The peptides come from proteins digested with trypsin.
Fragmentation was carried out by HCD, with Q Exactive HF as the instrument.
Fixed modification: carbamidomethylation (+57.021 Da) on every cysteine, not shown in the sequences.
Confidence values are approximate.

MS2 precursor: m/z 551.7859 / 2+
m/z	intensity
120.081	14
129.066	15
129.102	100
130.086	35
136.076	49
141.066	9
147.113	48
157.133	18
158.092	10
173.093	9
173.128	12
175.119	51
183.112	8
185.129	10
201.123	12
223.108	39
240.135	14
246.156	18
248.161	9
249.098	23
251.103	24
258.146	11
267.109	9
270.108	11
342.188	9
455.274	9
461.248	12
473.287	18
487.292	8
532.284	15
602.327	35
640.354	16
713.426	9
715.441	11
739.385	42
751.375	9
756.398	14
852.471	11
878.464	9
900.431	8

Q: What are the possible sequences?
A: SYIHEVAQR - 99%

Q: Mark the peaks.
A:
mz,ion
136.076,Y immonium
158.092,y1-NH3
175.119,y1
223.108,a2
251.103,b2
455.274,y4-H2O
473.287,y4
602.327,y5
739.385,y6
852.471,y7

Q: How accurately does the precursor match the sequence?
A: That is an error of +0.5 ppm, since the calculated m/z is 551.7856.